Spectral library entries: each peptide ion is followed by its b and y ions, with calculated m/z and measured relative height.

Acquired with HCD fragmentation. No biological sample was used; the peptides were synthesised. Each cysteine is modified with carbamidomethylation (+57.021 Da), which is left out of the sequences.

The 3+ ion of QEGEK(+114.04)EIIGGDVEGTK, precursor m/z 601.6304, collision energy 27
147.113[2] y1, 258.108[2] b2, 305.182[5] y3, 408.180[2] b6++, 434.225[4] y4,
438.227[7] y9++, 444.173[2] b4, 464.722[5] b7++, 533.293[5] y5, 648.320[3] y6,
680.359[2] y12++, 705.341[17] y7, 762.363[100] y8, 773.391[3] y14++, 815.353[6] b6,
875.447[39] y9, 928.437[10] b7, 988.531[4] y10, 1117.573[2] y11

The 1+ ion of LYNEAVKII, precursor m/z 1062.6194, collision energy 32
245.186[8] y2, 277.155[16] b2, 373.281[51] y3, 391.198[28] b3, 472.349[12] y4,
520.240[41] b4, 543.386[5] y5, 591.277[78] b5, 690.346[51] b6, 786.472[6] y7,
818.441[14] b7, 931.525[100] b8, 949.535[3] y8

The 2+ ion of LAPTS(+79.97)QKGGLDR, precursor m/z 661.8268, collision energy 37
175.119[55] y1, 185.128[11] b2, 290.146[4] y2, 323.188[6] y6++, 403.230[3] y3,
460.251[14] y4, 517.273[100] y5, 569.766[23] y10++, 605.285[5] y11++, 645.368[31] y6,
773.426[17] y7, 806.381[2] b7, 940.425[3] y8

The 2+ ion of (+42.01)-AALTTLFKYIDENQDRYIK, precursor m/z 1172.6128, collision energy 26
185.092[3] b2, 298.176[13] b3, 399.224[11] b4, 423.260[6] y3, 500.271[7] b5,
579.361[51] y4, 613.356[25] b6, 694.388[6] y5, 760.424[16] b7, 792.904[5] y12++,
866.439[15] y13++, 922.981[9] y14++, 936.490[16] y7, 961.486[9] b16++, 973.505[8] y15++,
1024.028[8] y16++, 1043.018[26] b17++, 1051.582[19] b9, 1065.532[89] y8, 1099.560[100] b18++,
1116.089[11] y18++, 1180.559[27] y9, 1279.693[71] b11, 1293.643[20] y10, 1456.707[32] y11,
1584.802[11] y12, 1731.870[9] y13, 1765.864[12] b15

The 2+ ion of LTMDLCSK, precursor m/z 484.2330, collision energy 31
147.113[3] y1, 215.139[29] b2, 234.145[9] y2, 394.175[24] y3, 427.691[2] y7++,
461.206[3] b4, 507.260[29] y4, 622.286[43] y5, 753.327[100] y6, 854.375[61] y7

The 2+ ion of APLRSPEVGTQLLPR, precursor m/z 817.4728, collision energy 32
169.097[11] b2, 175.119[32] y1, 272.172[51] y2, 385.256[7] y3, 438.282[51] b4,
525.314[22] b5, 568.807[37] b11++, 625.349[20] b12++, 676.886[24] y12++, 681.891[7] b13++,
733.428[8] y13++, 751.410[35] b7, 784.468[20] y7, 883.536[42] y8, 1008.547[9] b10,
1109.631[100] y10, 1136.606[21] b11, 1196.663[79] y11, 1249.690[12] b12, 1362.774[38] b13

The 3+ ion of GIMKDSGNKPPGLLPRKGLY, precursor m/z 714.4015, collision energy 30
171.113[9] b2, 182.081[7] y1, 302.153[3] b3, 508.816[1] y9++, 514.763[14] b10++,
545.275[8] b5, 557.343[15] y10++, 563.290[1] b11++, 591.800[1] b12++, 605.869[100] y11++,
632.307[3] b6, 669.916[2] y12++, 689.329[2] b7, 704.884[2] b14++, 733.436[14] y6,
755.449[2] y14++, 798.965[9] y15++, 803.372[6] b8, 846.520[5] y7, 856.478[23] y16++,
920.526[13] y17++, 931.467[17] b9, 959.604[2] y8, 986.046[8] y18++, 1016.625[6] y9,
1113.678[28] y10, 1210.731[16] y11

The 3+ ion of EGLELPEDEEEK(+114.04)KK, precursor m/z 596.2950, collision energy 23
187.071[2] b2, 300.155[2] b3, 429.198[2] b4, 510.254[1] y7++, 542.282[1] b5,
574.775[1] y8++, 623.302[100] y9++, 679.844[29] y10++, 744.365[17] y11++, 800.907[3] y12++,
829.418[3] y13++

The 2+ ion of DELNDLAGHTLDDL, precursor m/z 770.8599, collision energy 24
132.102[15] y1, 245.077[100] b2, 247.129[41] y2, 358.161[30] b3, 362.156[21] y3,
472.204[14] b4, 475.240[4] y4, 533.744[3] b10++, 576.288[9] y5, 587.231[27] b5,
590.286[4] b11++, 647.799[11] b12++, 648.825[42] y12++, 700.315[18] b6, 705.313[27] b13++,
713.346[11] y6, 841.405[72] y8, 954.489[24] y9, 965.432[5] b9, 1066.480[9] b10,
1069.516[33] y10, 1179.564[23] b11, 1183.559[59] y11, 1294.591[25] b12, 1296.643[19] y12,
1409.618[16] b13

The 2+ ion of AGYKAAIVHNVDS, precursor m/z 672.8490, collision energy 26
221.077[3] y2, 292.129[4] b3, 320.145[2] y3, 420.224[8] b4, 434.188[8] y4,
456.259[22] b9++, 491.261[13] b5, 513.280[100] b10++, 527.288[11] y10++, 562.298[12] b6,
562.814[99] b11++, 571.247[29] y5, 608.820[7] y11++, 620.328[96] b12++, 637.330[5] y12++,
670.315[19] y6, 675.382[18] b7, 774.451[20] b8, 783.400[6] y7, 854.437[11] y8,
911.510[13] b9, 925.474[17] y9, 1025.553[2] b10, 1053.569[3] y10

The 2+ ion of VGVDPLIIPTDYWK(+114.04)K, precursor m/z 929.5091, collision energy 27
147.113[2] y1, 157.097[3] b2, 256.166[3] b3, 371.193[20] b4, 389.251[7] y2,
468.245[3] b5, 526.264[1] y7++, 575.330[4] y3, 581.329[13] b6, 694.413[28] b7,
738.393[7] y4, 744.417[17] y11++, 801.930[2] y12++, 807.497[18] b8, 853.420[3] y5,
954.468[2] y6, 1051.521[100] y7, 1164.605[50] y8, 1277.689[15] y9, 1390.773[4] y10,
1487.826[16] y11, 1602.853[2] y12

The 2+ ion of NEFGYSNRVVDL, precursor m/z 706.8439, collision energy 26
132.102[6] y1, 244.093[83] b2, 247.129[38] y2, 346.197[9] y3, 391.161[42] b3,
448.183[11] b4, 484.715[15] b8++, 534.249[14] b9++, 583.783[4] b10++, 585.301[14] y10++,
601.367[5] y5, 611.246[5] b5, 641.297[9] b11++, 649.822[2] y11++, 715.410[12] y6,
802.442[48] y7, 965.505[29] y8, 968.422[9] b8, 1022.527[100] y9, 1067.490[21] b9,
1166.559[26] b10, 1169.595[87] y10, 1281.586[5] b11

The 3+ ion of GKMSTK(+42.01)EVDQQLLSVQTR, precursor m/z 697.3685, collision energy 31
175.119[6] y1, 186.124[10] b2, 276.167[3] y2, 317.164[2] b3, 404.225[9] y3,
503.294[18] y4, 573.777[3] b10++, 590.326[82] y5, 637.806[9] b11++, 675.349[10] b6,
694.348[4] b12++, 703.410[100] y6, 804.392[13] b7, 816.494[55] y7, 903.460[19] b8,
944.552[12] y8, 1018.487[16] b9, 1146.546[4] b10, 1274.604[4] b11